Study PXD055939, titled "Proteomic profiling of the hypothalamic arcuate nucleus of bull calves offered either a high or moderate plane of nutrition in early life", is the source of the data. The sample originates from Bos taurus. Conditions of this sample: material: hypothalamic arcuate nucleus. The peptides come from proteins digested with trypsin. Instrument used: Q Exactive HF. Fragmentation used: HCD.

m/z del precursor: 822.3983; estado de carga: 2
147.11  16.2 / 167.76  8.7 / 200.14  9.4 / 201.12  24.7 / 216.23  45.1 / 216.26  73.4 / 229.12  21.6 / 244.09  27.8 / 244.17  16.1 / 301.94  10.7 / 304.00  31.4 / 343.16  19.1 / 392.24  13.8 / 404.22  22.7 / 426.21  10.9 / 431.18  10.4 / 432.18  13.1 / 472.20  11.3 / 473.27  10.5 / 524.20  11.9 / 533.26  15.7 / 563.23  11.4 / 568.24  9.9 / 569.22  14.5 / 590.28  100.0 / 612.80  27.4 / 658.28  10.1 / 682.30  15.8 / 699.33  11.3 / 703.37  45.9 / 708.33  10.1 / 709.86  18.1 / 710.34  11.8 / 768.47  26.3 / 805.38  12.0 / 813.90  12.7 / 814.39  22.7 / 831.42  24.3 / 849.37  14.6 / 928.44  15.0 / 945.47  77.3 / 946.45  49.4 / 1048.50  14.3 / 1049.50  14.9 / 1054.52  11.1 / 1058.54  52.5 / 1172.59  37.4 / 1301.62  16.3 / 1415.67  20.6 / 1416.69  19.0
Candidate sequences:
* VENENLNQLGEQEK | 99%
PTMs: none; Formula: C67H110N20O28; Monoisotopic mass: 1642.7798 Da; Precursor error: +1.3 ppm; Matched intensity: 56%; Bonds covered: 11 of 13; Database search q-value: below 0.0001; Protein's organism: Bos taurus; Observed mass: 1642.782 Da; Residues whose order the peaks leave open: V1-E2, Q12-E13
Interpreted peaks:
- 147.11: y1 +K
- 404.22: y3 +QE
- 533.26: y4 +E
- 590.28: y5 +G
- 703.37: y6 +L
- 831.42: y7 +Q
- 945.47: y8 +N
- 1058.54: y9 +L
- 1172.59: y10 +N
- 1301.62: y11 +E
- 1415.67: y12 +N
- 708.33: y12(2+)
- 229.12: b2 +VE
- 343.16: b3 +N
- 472.20: b4 +E
- 699.33: b6 +NL
- 1054.52: b9 +NQL
- 814.39: y7-NH3
- 928.44: y8-NH3
- 568.24: b5-H2O
- 569.22: b5-NH3
- 682.30: b6-NH3
- 201.12: a2
- 244.09: int(EN)